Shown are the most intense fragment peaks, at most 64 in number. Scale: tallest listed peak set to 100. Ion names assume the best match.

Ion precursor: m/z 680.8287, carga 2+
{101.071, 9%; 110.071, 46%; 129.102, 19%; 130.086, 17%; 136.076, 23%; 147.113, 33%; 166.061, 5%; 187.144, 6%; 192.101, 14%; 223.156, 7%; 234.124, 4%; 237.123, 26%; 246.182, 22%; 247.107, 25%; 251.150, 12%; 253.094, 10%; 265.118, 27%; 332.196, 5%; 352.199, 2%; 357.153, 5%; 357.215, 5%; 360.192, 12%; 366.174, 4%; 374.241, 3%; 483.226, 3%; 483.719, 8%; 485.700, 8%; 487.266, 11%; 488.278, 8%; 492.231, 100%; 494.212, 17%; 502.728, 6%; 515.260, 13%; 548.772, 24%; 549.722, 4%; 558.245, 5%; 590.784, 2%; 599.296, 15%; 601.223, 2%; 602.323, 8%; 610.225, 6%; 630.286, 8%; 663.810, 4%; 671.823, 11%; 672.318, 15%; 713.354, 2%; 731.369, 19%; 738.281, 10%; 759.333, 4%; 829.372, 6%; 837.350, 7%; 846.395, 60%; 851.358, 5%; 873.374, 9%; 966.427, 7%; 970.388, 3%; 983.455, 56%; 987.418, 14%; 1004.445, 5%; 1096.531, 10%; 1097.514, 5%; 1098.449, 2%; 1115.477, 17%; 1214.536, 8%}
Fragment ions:
* 147.113 = y1 +K
* 246.182 = y2 +V
* 374.241 = y3 +Q
* 488.278 = y4 +N
* 602.323 = y5 +N
* 731.369 = y6 +E
* 846.395 = y7 +D
* 983.455 = y8 +H
* 492.231 = y8²⁺
* 1096.531 = y9 +I
* 548.772 = y9²⁺
* 599.296 = y10²⁺ +T
* 265.118 = b2 +YT
* 515.260 = b4 +IH
* 630.286 = b5 +D
* 759.333 = b6 +E
* 873.374 = b7 +N
* 987.418 = b8 +N
* 494.212 = b8²⁺
* 1115.477 = b9 +Q
* 558.245 = b9²⁺
* 1214.536 = b10 +V
* 129.102 = y1-H2O
* 130.086 = y1-NH3
* 357.215 = y3-NH3
* 713.354 = y6-H2O
* 829.372 = y7-NH3
* 966.427 = y8-NH3
* 483.226 = y8-H2O²⁺
* 483.719 = y8-NH3²⁺
* 590.784 = y10-NH3²⁺
* 247.107 = b2-H2O
* 360.192 = b3-H2O
* 970.388 = b8-NH3
* 485.700 = b8-NH3²⁺
* 1098.449 = b9-NH3
* 549.722 = b9-NH3²⁺
* 237.123 = a2
* 487.266 = a4
* 671.823 = prec-H2O²⁺
* 672.318 = prec-NH3²⁺
* 223.156 = internal IH-CO
* 251.150 = internal IH
* 253.094 = internal HD
* 352.199 = internal TIH
* 357.153 = internal NNQ
* 366.174 = internal IHD
* 101.071 = immonium Q
* 110.071 = immonium H
* 136.076 = immonium Y
Proposed peptide: YTIHDENNQVK (firm)
Modified residues: none | Formula: C58H89N17O21 | Calculated monoisotopic mass: 1359.6419 Da | Mass error: +0.7 ppm | Bonds covered: 10 of 10 | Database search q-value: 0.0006 | Protein match: Small ribosomal subunit protein uS17 (rpsQ, P66449) | Organism: Helicobacter pylori | Precursor neutral mass: 1359.643 Da

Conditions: Proteins were subjected to digestion with trypsin.